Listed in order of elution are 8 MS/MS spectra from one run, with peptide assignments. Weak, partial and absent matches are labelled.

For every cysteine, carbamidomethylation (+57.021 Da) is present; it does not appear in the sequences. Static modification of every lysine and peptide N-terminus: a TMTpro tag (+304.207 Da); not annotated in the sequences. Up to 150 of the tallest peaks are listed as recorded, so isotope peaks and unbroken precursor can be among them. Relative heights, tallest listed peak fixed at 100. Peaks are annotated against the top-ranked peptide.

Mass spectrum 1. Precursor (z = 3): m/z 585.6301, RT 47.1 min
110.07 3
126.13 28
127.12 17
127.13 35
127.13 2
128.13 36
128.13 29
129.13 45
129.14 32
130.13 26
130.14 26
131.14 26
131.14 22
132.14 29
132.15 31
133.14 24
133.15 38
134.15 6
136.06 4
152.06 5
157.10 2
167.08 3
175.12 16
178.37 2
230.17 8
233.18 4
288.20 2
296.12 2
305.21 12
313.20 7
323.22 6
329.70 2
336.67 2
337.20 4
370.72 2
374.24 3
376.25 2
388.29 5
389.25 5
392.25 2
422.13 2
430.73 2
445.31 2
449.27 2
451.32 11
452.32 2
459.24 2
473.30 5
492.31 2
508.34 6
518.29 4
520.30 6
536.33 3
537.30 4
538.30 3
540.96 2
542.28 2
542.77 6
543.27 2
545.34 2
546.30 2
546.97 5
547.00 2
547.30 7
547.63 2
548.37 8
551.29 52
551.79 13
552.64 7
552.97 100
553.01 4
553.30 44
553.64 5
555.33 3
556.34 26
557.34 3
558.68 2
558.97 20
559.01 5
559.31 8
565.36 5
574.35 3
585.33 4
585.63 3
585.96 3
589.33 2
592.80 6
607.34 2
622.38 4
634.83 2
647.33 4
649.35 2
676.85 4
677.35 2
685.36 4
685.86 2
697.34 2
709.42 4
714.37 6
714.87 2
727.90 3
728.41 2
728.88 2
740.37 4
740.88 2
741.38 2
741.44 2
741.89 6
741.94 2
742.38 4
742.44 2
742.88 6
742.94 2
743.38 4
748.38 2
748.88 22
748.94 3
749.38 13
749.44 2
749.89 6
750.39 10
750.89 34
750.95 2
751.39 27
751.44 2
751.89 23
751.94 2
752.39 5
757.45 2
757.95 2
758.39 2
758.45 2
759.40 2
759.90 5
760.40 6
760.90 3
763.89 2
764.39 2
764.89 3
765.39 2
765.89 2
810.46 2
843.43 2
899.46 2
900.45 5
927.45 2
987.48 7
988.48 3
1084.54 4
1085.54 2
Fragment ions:
552.97: p-98^3
551.29: y10^2
129.13: reporter
553.30: p-98^3 iso1
133.15: reporter
128.13: reporter
127.13: reporter
129.14: reporter
132.15: reporter
128.13: reporter
132.14: reporter
126.13: reporter
130.14: reporter
131.14: reporter
556.34: b3-98
130.13: reporter
133.14: reporter
131.14: reporter
127.12: reporter
175.12: y1
551.79: y10^2 iso1
305.21: tag ion
987.48: y9-17
542.77: y10-17^2
592.80: y11-98^2
134.15: reporter
473.30: b2
389.25: y3
553.64: p-98^3 iso2
900.45: y8-17
685.36: b11-98^2
1084.54: y10-17
647.33: y5
518.29: y4
585.63: p^3
557.34: b3-98 iso1
988.48: y9-17 iso1
585.96: p^3 iso1
685.86: b11-98^2 iso1
542.28: y10-18^2
288.20: y2
459.24: y8^2
543.27: y10-17^2 iso1
634.83: b10-98^2
445.31: a2
127.13: reporter
430.73: y7^2
843.43: y7-17
1085.54: y10-17 iso1
Likeliest peptide: PAT(ph)PSGGREETLR, probability 99%
Explained intensity: 63%; Cleavages seen: 9 of 12; Measured neutral mass: 1753.868 Da

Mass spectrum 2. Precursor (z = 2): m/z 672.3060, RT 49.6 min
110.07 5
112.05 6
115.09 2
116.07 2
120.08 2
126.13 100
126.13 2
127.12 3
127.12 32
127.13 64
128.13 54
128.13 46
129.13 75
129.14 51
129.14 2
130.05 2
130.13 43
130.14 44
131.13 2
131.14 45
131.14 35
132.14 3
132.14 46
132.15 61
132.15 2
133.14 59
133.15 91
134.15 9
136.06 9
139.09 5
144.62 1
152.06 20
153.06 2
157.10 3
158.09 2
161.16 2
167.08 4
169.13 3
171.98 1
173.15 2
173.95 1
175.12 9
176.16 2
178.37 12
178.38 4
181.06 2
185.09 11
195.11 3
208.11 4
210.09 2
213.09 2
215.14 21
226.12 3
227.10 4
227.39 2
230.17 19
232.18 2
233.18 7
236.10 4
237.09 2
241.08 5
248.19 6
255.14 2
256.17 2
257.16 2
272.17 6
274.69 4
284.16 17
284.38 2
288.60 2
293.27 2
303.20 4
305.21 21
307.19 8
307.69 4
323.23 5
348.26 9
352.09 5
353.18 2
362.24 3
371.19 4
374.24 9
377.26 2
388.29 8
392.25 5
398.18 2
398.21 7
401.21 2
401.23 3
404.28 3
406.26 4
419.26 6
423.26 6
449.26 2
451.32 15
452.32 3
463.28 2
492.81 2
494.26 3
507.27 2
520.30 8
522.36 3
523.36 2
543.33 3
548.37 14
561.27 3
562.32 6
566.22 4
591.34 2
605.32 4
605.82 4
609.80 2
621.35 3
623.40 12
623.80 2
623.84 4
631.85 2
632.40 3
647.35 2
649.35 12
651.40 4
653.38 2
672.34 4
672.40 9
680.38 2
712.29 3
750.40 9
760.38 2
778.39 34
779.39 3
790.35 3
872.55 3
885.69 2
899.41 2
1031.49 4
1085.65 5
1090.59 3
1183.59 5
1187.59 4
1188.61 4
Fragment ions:
126.13: reporter
133.15: reporter
129.13: reporter
127.13: reporter
132.15: reporter
133.14: reporter
128.13: reporter
129.14: reporter
128.13: reporter
132.14: reporter
131.14: reporter
130.14: reporter
130.13: reporter
131.14: reporter
778.39: b4
127.12: reporter
215.14: y2
305.21: tag ion
284.16: y3-98
649.35: b3
134.15: reporter
750.40: a4
520.30: b2
419.26: b1
352.09: int. PSS(ph)
1031.49: b7-98
566.22: y5
371.19: y4-98
127.12: reporter
132.14: reporter
779.39: b4 iso1
621.35: a3
760.38: b4-18
132.15: reporter
131.13: reporter
129.14: reporter
126.13: reporter
Likeliest peptide: NTEEPSS(ph)PV, probability 75%; else NTEEPS(ph)SPV, probability 25%
Positional isomers that this scan does not fully resolve.
Measured neutral mass: 1342.597 Da

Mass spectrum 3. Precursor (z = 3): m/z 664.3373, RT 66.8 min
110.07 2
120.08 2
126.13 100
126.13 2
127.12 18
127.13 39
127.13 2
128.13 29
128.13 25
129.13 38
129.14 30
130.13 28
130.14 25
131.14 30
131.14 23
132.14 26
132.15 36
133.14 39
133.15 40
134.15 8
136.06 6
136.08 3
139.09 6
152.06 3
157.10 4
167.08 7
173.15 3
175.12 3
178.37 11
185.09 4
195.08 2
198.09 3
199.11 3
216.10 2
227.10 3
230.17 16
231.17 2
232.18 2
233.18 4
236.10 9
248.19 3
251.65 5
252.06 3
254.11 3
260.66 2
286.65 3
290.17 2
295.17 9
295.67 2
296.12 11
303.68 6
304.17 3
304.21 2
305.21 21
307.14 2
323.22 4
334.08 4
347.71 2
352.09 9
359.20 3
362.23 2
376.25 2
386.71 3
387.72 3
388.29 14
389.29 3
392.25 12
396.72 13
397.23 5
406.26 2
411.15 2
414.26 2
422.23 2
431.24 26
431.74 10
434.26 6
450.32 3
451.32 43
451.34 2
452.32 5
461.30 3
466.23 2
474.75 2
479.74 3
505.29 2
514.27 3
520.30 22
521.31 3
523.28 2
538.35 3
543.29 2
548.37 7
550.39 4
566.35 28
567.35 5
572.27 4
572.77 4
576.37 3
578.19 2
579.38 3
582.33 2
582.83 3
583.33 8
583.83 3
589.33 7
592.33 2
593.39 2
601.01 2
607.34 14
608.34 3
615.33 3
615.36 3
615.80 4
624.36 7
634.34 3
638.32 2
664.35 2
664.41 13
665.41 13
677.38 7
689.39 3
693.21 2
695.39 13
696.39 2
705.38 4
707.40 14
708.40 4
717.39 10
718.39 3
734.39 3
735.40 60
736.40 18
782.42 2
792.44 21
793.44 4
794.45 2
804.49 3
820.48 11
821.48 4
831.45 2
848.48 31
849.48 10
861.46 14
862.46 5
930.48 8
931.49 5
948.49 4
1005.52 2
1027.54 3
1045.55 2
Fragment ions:
126.13: reporter
735.40: b4
451.32: y1
133.15: reporter
127.13: reporter
133.14: reporter
129.13: reporter
132.15: reporter
848.48: b5
131.14: reporter
129.14: reporter
128.13: reporter
566.35: y2
130.13: reporter
132.14: reporter
431.24: y5-98^2
128.13: reporter
130.14: reporter
131.14: reporter
520.30: b2
305.21: tag ion
792.44: y4
736.40: b4 iso1
127.12: reporter
607.34: b3
861.46: y5-98
707.40: a4
695.39: y3
396.72: y4^2
392.25: b1
820.48: a5
849.48: b5 iso1
431.74: y5-98^2 iso1
717.39: b4-18
352.09: int. PSS(ph)
134.15: reporter
167.08: int. PS-18
589.33: b3-18
677.38: y3-18
862.46: y5-98 iso1
567.35: y2 iso1
452.32: y1 iso1
397.23: y4^2 iso1
572.27: y7^2
793.44: y4 iso1
334.08: int. PSS(ph)-18
948.49: y6-98
185.09: int. PS
708.40: a4 iso1
157.10: int. PS-28
821.48: a5 iso1
572.77: y7^2 iso1
718.39: b4-18 iso1
227.10: int. PE
199.11: int. PE-28
521.31: b2 iso1
608.34: b3 iso1
198.09: int. QS-18
696.39: y3 iso1
216.10: int. QS
474.75: y6-98^2
831.45: b5-17
693.21: int. PSS(ph)PED
794.45: y4 iso2
578.19: int. PSS(ph)PE
523.28: y7-98^2
1045.55: y7-98
127.13: reporter
126.13: reporter
Likeliest peptide: SQSQLPSS(ph)PEDK, probability 95%
Explained intensity: 76%; Cleavages seen: 9 of 11; Measured neutral mass: 1989.990 Da

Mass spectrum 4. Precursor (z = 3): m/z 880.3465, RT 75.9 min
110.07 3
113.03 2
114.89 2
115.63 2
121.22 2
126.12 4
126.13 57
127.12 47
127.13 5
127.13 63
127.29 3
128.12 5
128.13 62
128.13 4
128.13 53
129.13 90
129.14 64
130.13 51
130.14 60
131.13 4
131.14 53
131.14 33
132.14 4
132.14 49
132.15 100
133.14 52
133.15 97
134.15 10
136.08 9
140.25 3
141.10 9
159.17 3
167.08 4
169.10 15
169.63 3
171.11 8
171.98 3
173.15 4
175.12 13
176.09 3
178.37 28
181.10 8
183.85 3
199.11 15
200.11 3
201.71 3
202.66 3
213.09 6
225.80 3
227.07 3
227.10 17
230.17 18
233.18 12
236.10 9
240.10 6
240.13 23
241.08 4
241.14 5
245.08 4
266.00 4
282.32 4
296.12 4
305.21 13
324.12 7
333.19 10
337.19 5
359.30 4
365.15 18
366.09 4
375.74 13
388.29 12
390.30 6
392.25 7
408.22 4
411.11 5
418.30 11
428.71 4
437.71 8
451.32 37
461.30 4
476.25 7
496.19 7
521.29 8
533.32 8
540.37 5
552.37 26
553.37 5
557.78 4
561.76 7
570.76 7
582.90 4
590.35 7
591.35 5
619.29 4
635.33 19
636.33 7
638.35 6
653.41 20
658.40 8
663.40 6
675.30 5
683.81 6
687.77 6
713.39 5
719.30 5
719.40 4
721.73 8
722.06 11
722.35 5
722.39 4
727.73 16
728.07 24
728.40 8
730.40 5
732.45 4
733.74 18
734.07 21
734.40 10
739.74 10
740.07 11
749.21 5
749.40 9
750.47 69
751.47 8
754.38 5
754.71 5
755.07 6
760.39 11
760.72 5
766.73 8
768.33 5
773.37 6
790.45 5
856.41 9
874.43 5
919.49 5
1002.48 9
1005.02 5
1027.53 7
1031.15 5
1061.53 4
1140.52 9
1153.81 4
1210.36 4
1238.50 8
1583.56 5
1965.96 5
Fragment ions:
132.15: reporter
133.15: reporter
129.13: reporter
750.47: y4
129.14: reporter
127.13: reporter
128.13: reporter
130.14: reporter
126.13: reporter
128.13: reporter
131.14: reporter
133.14: reporter
130.13: reporter
132.14: reporter
127.12: reporter
451.32: y1
131.14: reporter
552.37: y2
653.41: y3
635.33: b3
305.21: tag ion
375.74: y4^2
134.15: reporter
521.29: b2
751.47: y4 iso1
392.25: b1
636.33: b3 iso1
128.12: reporter
553.37: y2 iso1
127.13: reporter
732.45: y4-18
126.12: reporter
128.13: reporter
131.13: reporter
132.14: reporter
Likeliest peptide: SENS(ph)S(ph)TQS(ph)S(ph)PEMPTTK, probability 40%; else SENS(ph)S(ph)T(ph)QSS(ph)PEMPTTK, probability 15%; else SENS(ph)ST(ph)QS(ph)S(ph)PEMPTTK, probability 15%; else SENSS(ph)T(ph)QS(ph)S(ph)PEMPTTK, probability 10%
Positional isomers that this scan does not fully resolve.
Measured neutral mass: 2638.018 Da

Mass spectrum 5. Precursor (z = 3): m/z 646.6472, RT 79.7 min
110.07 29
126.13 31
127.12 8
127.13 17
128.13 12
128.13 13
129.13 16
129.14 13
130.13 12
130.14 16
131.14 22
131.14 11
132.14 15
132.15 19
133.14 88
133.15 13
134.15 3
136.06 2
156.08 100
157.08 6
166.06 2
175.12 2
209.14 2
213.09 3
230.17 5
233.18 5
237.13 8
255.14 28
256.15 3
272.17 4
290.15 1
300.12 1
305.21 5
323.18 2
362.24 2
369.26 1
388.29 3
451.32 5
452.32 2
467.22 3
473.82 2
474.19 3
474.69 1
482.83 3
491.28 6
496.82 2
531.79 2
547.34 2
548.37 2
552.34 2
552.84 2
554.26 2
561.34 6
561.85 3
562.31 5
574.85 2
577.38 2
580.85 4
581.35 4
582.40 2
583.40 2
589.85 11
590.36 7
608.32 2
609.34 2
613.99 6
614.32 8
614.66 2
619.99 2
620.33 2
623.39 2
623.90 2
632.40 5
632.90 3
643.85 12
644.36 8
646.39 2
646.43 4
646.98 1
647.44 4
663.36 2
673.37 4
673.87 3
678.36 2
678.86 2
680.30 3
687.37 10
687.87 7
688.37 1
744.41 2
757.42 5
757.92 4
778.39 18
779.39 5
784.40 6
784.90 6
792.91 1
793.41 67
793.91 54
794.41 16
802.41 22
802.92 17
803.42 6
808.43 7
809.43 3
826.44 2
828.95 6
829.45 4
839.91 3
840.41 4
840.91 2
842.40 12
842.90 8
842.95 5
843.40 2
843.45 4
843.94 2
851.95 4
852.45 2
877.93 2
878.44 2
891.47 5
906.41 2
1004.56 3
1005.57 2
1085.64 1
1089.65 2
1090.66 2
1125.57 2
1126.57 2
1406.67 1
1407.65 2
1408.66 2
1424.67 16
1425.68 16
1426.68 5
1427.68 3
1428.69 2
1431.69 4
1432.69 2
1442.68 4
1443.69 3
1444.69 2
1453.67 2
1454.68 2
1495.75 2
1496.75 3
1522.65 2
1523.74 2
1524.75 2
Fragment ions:
156.08: y1
133.14: reporter
793.41: b13-98^2
793.91: b13-98^2 iso1
126.13: reporter
110.07: H immonium
255.14: y2
131.14: reporter
132.15: reporter
778.39: b5
127.13: reporter
794.41: b13-98^2 iso2
130.14: reporter
129.13: reporter
132.14: reporter
128.13: reporter
133.15: reporter
129.14: reporter
128.13: reporter
643.85: b10-98^2
842.40: b13^2
130.13: reporter
131.14: reporter
687.37: b11-98^2
127.12: reporter
842.90: b13^2 iso1
644.36: b10-98^2 iso1
614.32: p-98^3 iso1
237.13: y2-18
687.87: b11-98^2 iso1
157.08: y1 iso1
491.28: b2
613.99: p-98^3
779.39: b5 iso1
305.21: tag ion
562.31: b3
842.95: b14-98^2
891.47: b6
843.45: b14-98^2 iso1
134.15: reporter
467.22: y4
1004.56: b7
256.15: y2 iso1
680.30: y7-98
213.09: int. PD
843.40: b13^2 iso2
1005.57: b7 iso1
1454.68: b11-17
614.66: p-98^3 iso2
362.24: b1
843.94: b14-98^2 iso2
663.36: b4
554.26: y5
531.79: y10-98^2
609.34: b9^2
688.37: b11-98^2 iso2
300.12: int. SPD
Likeliest peptide: GEATDLLRGS(ph)SPDVH, probability 90%; else GEATDLLRGSS(ph)PDVH, probability 10%
Positional isomers that this scan does not fully resolve.
Explained intensity: 70%; Cleavages seen: 12 of 14; Measured neutral mass: 1936.920 Da

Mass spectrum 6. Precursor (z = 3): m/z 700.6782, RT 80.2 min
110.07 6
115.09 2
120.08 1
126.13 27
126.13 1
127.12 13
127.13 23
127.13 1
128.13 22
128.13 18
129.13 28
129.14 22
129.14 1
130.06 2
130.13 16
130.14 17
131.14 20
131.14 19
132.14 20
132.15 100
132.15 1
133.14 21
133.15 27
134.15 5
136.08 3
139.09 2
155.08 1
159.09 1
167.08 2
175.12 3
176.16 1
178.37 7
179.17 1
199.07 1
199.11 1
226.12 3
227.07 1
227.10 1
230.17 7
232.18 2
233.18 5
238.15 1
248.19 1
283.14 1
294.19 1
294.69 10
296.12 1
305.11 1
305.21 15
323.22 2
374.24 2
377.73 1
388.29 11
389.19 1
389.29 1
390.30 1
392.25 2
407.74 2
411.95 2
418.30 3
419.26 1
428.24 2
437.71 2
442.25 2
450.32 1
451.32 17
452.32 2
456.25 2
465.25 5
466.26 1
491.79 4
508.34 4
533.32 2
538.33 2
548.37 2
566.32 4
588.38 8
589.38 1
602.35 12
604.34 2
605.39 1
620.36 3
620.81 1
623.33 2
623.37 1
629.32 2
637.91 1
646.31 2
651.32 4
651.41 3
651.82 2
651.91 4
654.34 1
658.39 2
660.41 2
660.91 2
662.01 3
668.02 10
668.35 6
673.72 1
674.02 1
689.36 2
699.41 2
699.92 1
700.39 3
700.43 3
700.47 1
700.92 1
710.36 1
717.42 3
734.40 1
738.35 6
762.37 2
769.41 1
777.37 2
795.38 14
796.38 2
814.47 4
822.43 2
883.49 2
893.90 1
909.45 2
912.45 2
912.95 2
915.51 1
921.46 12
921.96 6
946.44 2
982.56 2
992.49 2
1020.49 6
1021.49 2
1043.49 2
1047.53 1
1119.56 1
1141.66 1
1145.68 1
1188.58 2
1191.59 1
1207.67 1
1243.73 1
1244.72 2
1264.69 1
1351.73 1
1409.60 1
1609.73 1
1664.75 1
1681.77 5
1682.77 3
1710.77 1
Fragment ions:
132.15: reporter
129.13: reporter
133.15: reporter
126.13: reporter
127.13: reporter
129.14: reporter
128.13: reporter
133.14: reporter
131.14: reporter
132.14: reporter
131.14: reporter
128.13: reporter
451.32: y1
130.14: reporter
130.13: reporter
305.21: tag ion
795.38: b4
127.12: reporter
294.69: y2^2
668.02: p-98^3
588.38: y2
668.35: p-98^3 iso1
738.35: b3
110.07: H immonium
1020.49: b6
465.25: b1
134.15: reporter
814.47: y4
651.32: b2
491.79: y6-98^2
717.42: y3
604.34: y8-98^2
883.49: y5-98
623.33: a2
452.32: y1 iso1
442.25: y5-98^2
796.38: b4 iso1
992.49: a6
1021.49: b6 iso1
777.37: b4-18
407.74: y4^2
982.56: y6-98
1188.58: b8-98
699.41: y3-18
769.41: y11-98^2
1264.69: y9-98
1119.56: b7
1207.67: y8-98
127.13: reporter
589.38: y2 iso1
129.14: reporter
159.09: W immonium
1351.73: y10-98
710.36: a3
132.15: reporter
126.13: reporter
283.14: int. GPQ
Likeliest peptide: CWSGPQVS(ph)PEHK, probability 99%
Explained intensity: 72%; Cleavages seen: 10 of 11; Measured neutral mass: 2099.013 Da

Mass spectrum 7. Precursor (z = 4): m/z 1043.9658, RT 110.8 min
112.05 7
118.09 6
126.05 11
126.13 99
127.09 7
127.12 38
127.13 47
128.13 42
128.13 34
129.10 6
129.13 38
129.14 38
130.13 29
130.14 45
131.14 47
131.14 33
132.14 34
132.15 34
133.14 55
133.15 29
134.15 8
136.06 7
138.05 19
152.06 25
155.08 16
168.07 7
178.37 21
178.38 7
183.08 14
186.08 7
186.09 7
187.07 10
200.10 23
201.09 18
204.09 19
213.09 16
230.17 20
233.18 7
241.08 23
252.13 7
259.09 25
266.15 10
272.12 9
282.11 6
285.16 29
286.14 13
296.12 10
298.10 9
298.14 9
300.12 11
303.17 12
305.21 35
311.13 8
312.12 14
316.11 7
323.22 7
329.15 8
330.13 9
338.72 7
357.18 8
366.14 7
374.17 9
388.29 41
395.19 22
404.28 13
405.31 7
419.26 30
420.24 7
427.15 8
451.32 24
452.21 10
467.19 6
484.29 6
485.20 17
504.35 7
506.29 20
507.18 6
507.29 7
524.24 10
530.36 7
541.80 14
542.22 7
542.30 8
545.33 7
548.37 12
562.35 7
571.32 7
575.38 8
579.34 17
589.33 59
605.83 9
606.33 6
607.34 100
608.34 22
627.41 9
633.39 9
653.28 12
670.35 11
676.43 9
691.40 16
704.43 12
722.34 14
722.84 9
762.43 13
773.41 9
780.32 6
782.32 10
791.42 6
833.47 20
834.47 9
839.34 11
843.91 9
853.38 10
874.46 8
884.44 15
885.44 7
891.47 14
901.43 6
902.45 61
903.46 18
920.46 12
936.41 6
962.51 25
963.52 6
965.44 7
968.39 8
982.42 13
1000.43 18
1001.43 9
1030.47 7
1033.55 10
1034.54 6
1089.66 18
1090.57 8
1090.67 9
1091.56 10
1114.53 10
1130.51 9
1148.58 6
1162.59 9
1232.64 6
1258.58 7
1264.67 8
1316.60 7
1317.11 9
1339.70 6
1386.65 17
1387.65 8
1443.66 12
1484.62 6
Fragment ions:
607.34: b3
126.13: reporter
902.45: b6-98
589.33: b3-18
133.14: reporter
131.14: reporter
127.13: reporter
130.14: reporter
128.13: reporter
129.13: reporter
127.12: reporter
129.14: reporter
305.21: tag ion
132.15: reporter
132.14: reporter
128.13: reporter
131.14: reporter
419.26: b1
133.15: reporter
130.13: reporter
285.16: y3-18
608.34: b3 iso1
395.19: int. PPAE
506.29: b2
903.46: b6-98 iso1
1000.43: b6
579.34: a3
1386.65: b11-98
485.20: int. PDSGQ
691.40: int. KEE
312.12: int. AEE-18
762.43: int. AKEE
286.14: y3-17
982.42: b6-18
653.28: int. PPAEEE
704.43: int. EAAK
303.17: y3
1443.66: b12-98
300.12: int. PDS
524.24: int. PPAEE
1114.53: b8-98
853.38: b5-18
266.15: int. PPA
1317.11: y22^2 iso1
298.10: int. EEG-18
633.39: int. AKE
330.13: int. AEE
272.12: int. EAA
1001.43: b6 iso1
298.14: int. PAE
773.41: b5-98
134.15: reporter
1387.65: b11-98 iso1
575.38: int. AAK
311.13: int. EAQ-18
1264.67: y9
329.15: int. EAQ
357.18: y4-17
507.29: b2 iso1
1258.58: b10-98
252.13: int. GPP
1316.60: y22^2
316.11: int. EEG
542.22: int. PDSGQG
1484.62: b11
118.09: y1
282.11: int. PDS-18
Likeliest peptide: NSTPS(ph)EPDSGQGPPAEEEEGEEEAAKEEAEAQGV, probability 50%; else NST(ph)PSEPDSGQGPPAEEEEGEEEAAKEEAEAQGV, probability 35%
Positional isomers that this scan does not fully resolve.
Measured neutral mass: 4171.834 Da

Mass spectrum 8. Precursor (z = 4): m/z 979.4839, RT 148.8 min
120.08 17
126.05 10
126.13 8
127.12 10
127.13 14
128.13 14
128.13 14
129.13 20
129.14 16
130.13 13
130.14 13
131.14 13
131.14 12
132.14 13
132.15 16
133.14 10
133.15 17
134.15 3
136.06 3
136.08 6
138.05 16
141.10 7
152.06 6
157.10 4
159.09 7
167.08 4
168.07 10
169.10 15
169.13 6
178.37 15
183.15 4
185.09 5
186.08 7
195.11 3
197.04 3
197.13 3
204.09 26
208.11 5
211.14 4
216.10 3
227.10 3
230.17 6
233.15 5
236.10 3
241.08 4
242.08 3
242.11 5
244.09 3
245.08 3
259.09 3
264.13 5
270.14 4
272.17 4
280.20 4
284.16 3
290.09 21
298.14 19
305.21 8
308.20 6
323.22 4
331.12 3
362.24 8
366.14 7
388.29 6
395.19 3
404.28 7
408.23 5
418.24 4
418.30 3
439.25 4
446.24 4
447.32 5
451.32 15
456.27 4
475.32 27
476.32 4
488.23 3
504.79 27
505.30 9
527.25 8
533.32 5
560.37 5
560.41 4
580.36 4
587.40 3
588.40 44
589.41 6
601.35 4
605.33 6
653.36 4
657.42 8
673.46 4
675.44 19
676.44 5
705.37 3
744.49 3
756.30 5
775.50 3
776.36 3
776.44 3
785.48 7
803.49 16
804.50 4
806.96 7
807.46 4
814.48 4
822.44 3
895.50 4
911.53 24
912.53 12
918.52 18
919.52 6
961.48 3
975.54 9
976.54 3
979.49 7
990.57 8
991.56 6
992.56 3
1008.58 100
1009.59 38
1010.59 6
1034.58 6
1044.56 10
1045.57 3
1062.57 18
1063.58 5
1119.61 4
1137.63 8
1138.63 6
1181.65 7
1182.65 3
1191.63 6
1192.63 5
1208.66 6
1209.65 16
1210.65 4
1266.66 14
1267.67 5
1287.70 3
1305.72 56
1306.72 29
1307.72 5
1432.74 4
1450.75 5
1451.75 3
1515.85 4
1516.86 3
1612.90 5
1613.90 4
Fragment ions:
1008.58: y10
1305.72: y13
588.40: b3
1009.59: y10 iso1
1306.72: y13 iso1
504.79: y10^2
475.32: b2
911.53: y9
129.13: reporter
298.14: int. PAE
675.44: b4
133.15: reporter
120.08: F immonium
803.49: b5
132.15: reporter
129.14: reporter
169.10: int. PA
128.13: reporter
127.13: reporter
128.13: reporter
132.14: reporter
131.14: reporter
130.13: reporter
130.14: reporter
912.53: y9 iso1
131.14: reporter
127.12: reporter
1044.56: b8-17
133.14: reporter
505.30: y10^2 iso1
1137.63: y11
305.21: tag ion
126.13: reporter
362.24: b1
657.42: b4-18
990.57: y10-18
527.25: int. PVSGGE
141.10: int. PA-28
806.96: y16^2
785.48: b5-18
979.49: p^4
308.20: int. PPL
1191.63: b9-17
1208.66: b9
605.33: int. PPLPAE
589.41: b3 iso1
991.56: y10-17
1138.63: y11 iso1
1010.59: y10 iso2
169.13: int. PV-28
1612.90: y16
1307.72: y13 iso2
447.32: a2
676.44: b4 iso1
233.15: y2
1192.63: b9-17 iso1
408.23: int. PPGR
185.09: int. PS
242.11: int. GPS
183.15: int. PL-28
167.08: int. PS-18
814.48: y8
560.41: a3
1432.74: b12-17
804.50: b5 iso1
476.32: b2 iso1
1119.61: y11-18
456.27: y9^2
1613.90: y16 iso1
157.10: int. PS-28
601.35: y6
211.14: int. PL
1515.85: y15
807.46: y16^2 iso1
653.36: y13^2
331.12: int. SGGE
134.15: reporter
1516.86: y15 iso1
227.10: int. EP
216.10: int. SQ
1045.57: b8-17 iso1
992.56: y10-17 iso1
775.50: a5
244.09: int. GGE
197.13: int. PV
195.11: int. PP
1287.70: y13-18
395.19: int. PAEP
284.16: int. SPV
Likeliest peptide: GLLSQNGSFGPSPVSGGECS(ph)PPLPAEPPGRPLSATL, probability 50%; else GLLSQNGSFGPS(ph)PVSGGECSPPLPAEPPGRPLSATL, probability 25%; else GLLSQNGSFGPSPVS(ph)GGECSPPLPAEPPGRPLSATL, probability 10%
Positional isomers that this scan does not fully resolve.
Measured neutral mass: 3913.906 Da

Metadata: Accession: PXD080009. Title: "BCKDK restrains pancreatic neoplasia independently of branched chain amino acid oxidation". The sample comes from Mus musculus. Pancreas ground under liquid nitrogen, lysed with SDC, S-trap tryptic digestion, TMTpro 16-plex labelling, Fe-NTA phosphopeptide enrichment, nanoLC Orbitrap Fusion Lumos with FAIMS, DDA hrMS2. The sample: material: pancreas tissue; extract: phosphopeptide enrichment (Fe-NTA). Digestion protease: trypsin. The spectra come from Orbitrap Fusion Lumos, and fragmentation was by HCD.